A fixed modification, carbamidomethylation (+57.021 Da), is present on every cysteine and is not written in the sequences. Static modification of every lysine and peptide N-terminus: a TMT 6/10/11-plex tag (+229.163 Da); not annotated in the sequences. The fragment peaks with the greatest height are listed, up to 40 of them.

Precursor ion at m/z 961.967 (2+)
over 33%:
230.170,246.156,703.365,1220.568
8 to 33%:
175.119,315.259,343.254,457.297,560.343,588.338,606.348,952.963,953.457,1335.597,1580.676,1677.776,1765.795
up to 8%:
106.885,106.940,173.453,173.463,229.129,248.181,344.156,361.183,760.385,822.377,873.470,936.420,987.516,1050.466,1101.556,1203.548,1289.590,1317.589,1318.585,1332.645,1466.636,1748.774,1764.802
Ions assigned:
* 175.119 = y1
* 246.156 = y2
* 361.183 = y3
* 822.377 = y8
* 936.420 = y9
* 1050.466 = y10
* 1220.568 = y12
* 1335.597 = y13
* 1466.636 = y14
* 1580.676 = y15
* 343.254 = b1
* 457.297 = b2
* 588.338 = b3
* 703.365 = b4
* 760.385 = b5
* 873.470 = b6
* 987.516 = b7
* 1101.556 = b8
* 1332.645 = b11
* 1677.776 = b14
* 229.129 = y2-17
* 344.156 = y3-17
* 1203.548 = y12-17
* 1317.589 = y13-18
* 315.259 = a1
* 560.343 = a3
* 952.963 = p-18^2+
* 953.457 = p-17^2+
* 230.170 = cleaved tag
* 1318.585 = y13-18 M+1
ID: INMN[+0.9840]GINNSSGMVDAR, 99%
Calculated monoisotopic mass: 1921.9189 Da
Intensity explained: 89%
Cleavages seen: 12 of 15
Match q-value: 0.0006
Species: Homo sapiens
Precursor neutral mass: 1921.919 Da
Residues whose order the peaks leave open: S9-G11, M12-V13

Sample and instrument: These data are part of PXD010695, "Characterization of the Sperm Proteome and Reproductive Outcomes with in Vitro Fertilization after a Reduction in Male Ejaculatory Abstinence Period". Sample: Homo sapiens. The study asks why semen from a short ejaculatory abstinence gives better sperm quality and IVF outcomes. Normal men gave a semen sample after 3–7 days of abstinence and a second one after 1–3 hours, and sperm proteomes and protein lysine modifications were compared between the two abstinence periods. Conditions of this sample: material: sperm from semen; clinical group: normal. The peptides result from digestion with trypsin. The spectra come from Orbitrap Fusion, and fragmentation was by HCD.